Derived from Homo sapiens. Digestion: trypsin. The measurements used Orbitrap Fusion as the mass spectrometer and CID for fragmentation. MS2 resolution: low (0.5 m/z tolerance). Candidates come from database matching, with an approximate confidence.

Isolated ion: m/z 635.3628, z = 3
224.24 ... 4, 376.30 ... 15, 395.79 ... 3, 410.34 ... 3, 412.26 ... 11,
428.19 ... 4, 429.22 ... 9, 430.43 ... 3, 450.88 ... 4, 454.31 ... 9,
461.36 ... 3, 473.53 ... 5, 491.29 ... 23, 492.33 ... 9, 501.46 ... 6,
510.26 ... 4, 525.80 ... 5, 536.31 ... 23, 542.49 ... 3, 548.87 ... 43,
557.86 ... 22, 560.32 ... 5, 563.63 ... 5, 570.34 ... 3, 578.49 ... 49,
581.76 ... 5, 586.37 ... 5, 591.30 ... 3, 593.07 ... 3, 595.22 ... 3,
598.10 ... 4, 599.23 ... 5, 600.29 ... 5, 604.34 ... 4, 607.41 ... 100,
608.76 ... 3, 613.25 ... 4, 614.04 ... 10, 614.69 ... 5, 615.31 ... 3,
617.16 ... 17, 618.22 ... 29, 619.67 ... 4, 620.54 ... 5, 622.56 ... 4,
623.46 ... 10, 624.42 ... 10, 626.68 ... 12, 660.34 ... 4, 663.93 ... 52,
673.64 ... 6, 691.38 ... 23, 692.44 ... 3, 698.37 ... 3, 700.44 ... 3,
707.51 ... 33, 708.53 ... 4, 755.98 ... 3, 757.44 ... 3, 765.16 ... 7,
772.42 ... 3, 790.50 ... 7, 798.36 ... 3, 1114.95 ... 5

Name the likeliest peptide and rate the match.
{"(+229.16)-EQENK(+42.01)TLVLSDK(+229.16)": "near certain, 99%"}

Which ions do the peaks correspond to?
607.41: b8(2+); 663.93: b9(2+); 578.49: y3; 548.87: b7-H2O(2+); 707.51: b10(2+); 491.29: y2; 691.38: y4; 557.86: b7(2+); 376.30: y1; 492.33: y2 isotope; 790.50: y5; 501.46: b6(2+); 560.32: y3-H2O; 692.44: y4 isotope; 395.79: y5(2+)

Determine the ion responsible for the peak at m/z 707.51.
The peak at m/z 707.51 is assigned to b10(2+), which represents the first 10 residues (EQENKTLVLS), charge 2+.

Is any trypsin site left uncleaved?
No missed sites.